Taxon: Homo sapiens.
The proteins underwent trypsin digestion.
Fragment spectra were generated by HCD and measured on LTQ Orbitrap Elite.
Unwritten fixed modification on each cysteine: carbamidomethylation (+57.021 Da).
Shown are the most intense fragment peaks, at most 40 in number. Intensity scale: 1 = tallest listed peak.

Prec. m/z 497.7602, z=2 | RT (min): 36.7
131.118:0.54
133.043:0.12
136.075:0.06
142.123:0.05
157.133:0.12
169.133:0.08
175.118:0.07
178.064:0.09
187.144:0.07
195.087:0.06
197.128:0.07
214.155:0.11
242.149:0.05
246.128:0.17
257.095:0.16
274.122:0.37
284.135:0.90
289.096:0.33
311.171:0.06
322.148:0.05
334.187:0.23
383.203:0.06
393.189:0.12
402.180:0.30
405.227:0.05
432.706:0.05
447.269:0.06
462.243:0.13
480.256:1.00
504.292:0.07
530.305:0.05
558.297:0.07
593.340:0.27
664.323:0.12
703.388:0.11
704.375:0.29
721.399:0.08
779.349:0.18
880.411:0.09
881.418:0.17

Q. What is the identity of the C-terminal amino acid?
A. Alanine, symbol A.

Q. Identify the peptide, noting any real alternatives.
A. LCQIPVHGA (confidence 99%)

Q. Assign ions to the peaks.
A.
133.043 imm(C(cam))
169.133 internal PV-CO
195.087 internal HG
197.128 internal PV
214.155 internal QI-CO
242.149 internal QI
246.128 a2
274.122 b2
284.135 y3
289.096 internal CQ
334.187 internal PVH
383.203 y4
402.180 b3
432.706 y8-NH3 2+
447.269 internal IPVH
480.256 y5
593.340 y6
704.375 y7-NH3
721.399 y7

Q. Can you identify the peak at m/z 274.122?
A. The ion at m/z 274.122 is b2, corresponding to the first 2 residues (LC), charge 1+.